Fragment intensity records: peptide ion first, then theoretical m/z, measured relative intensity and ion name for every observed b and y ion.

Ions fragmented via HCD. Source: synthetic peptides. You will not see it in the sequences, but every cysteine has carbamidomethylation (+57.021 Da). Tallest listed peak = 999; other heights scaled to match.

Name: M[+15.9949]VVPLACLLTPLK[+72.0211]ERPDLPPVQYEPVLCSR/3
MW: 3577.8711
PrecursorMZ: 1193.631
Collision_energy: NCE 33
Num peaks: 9
175.119 67 y1
247.111 666 b2
262.151 13 y2
346.180 999 b3
556.316 30 b5
627.353 45 b6
1250.620 51 y10
1360.232 17 b23^2
1666.891 105 y28^2

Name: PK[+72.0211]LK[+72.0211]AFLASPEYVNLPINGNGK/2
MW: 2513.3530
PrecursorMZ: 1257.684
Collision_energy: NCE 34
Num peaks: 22
147.113 16 y1
204.134 31 y2
298.176 748 b2
318.177 53 y3
375.199 131 y4
411.260 491 b3
489.242 247 y5
611.376 385 b4
682.413 268 b5
699.378 999 y7
812.462 160 y8
829.482 200 b6
926.505 169 y9
942.566 90 b7
1013.603 67 b8
1025.574 46 y10
1100.635 31 b9
1188.637 44 y11
1414.733 171 y13
1501.765 127 y14
1572.802 75 y15
1685.886 44 y16

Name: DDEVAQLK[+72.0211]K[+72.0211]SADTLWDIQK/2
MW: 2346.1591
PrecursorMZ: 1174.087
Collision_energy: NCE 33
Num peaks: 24
147.113 56 y1
231.061 364 b2
275.171 236 y2
360.104 999 b3
388.255 225 y3
459.172 468 b4
503.282 537 y4
530.209 261 b5
658.268 172 b6
689.362 533 y5
771.352 253 b7
788.914 35 y12^2
802.446 199 y6
903.493 200 y7
971.468 124 b8
1018.520 204 y8
1089.557 232 y9
1171.584 45 b9
1176.589 754 y10
1376.706 491 y11
1576.822 317 y12
1689.906 147 y13
1817.964 37 y14
1889.001 52 y15

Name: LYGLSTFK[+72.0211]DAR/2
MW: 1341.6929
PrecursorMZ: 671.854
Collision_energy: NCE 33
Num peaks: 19
175.119 160 y1
246.156 287 y2
277.155 216 b2
334.176 467 b3
354.687 17 y5^2
361.183 52 y3
447.260 17 b4
505.269 12 y8^2
533.780 44 y9^2
561.299 90 y4
615.312 17 y10^2
635.340 16 b6
708.367 160 y5
809.415 249 y6
896.447 796 y7
982.524 42 b8
1009.531 131 y8
1066.553 999 y9
1229.616 140 y10

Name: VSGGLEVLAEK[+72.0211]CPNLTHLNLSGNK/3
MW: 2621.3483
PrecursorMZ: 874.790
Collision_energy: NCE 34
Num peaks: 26
147.113 90 y1
187.108 123 b2
244.129 55 b3
261.156 97 y2
301.151 149 b4
318.177 133 y3
405.209 249 y4
414.235 103 b5
518.293 99 y5
543.277 278 b6
605.831 35 y11^2
632.336 208 y6
642.346 79 b7
654.357 176 y12^2
745.420 186 y7
755.430 31 b8
763.880 37 b14^2
882.479 248 y8
955.509 15 b10
983.527 312 y9
996.017 14 b18^2
1096.611 107 y10
1190.120 56 y21^2
1210.654 88 y11
1307.707 999 y12
1526.752 95 b14

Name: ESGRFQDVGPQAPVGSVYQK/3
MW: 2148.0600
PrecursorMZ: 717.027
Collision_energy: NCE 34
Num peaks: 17
147.113 180 y1
275.171 88 y2
341.182 52 y6^2
438.235 164 y3
439.243 130 y8^2
537.254 82 b10^2
601.283 57 b11^2
624.335 70 y5
681.357 360 y6
705.331 82 b6
780.425 89 y7
820.358 500 b7
877.478 999 y8
919.427 392 b8
948.515 174 y9
976.448 590 b9
1272.597 146 b12